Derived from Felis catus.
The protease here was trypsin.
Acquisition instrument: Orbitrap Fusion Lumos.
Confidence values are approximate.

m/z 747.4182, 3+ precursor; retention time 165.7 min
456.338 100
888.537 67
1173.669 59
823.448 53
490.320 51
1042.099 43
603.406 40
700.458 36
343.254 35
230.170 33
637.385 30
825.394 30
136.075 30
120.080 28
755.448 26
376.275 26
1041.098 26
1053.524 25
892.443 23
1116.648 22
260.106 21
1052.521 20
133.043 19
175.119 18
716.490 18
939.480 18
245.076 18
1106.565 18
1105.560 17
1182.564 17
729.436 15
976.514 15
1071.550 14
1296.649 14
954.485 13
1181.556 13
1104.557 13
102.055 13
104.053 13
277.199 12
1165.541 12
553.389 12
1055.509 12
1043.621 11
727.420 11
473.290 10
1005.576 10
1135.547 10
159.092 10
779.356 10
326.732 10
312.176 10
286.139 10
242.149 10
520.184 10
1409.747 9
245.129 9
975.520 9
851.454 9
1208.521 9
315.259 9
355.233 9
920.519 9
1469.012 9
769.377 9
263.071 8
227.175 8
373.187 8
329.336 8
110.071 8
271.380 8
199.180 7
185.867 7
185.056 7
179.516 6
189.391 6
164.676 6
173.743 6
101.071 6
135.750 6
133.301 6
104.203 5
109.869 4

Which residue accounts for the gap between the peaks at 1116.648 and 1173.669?
The gap equals 57.021 and corresponds to glycine (G), which has a residue mass of 57.021.

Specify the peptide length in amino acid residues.
The peptide is 16 residues long.

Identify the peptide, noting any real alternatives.
[TMT6plex]-FLILGDIDGLMGEFNK[TMT6plex] [secure]

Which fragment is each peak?
102.055 imm. E
104.053 imm. M
120.080 imm. F
230.170 intact tag
286.139 int(LGD)
376.275 y1
473.290 y2-17
490.320 b2
603.406 b3
637.385 y3
716.490 b4
823.448 y5
888.537 b6
954.485 y6
1116.648 b8
1173.669 b9

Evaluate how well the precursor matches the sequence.
From the calculated m/z, 747.4182, an error of 0.0 ppm follows.

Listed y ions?
y1, y3, y5 and y6.

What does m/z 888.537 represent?
You are looking at b6 at m/z 888.537, which corresponds to the first 6 residues (FLILGD), charge 1+.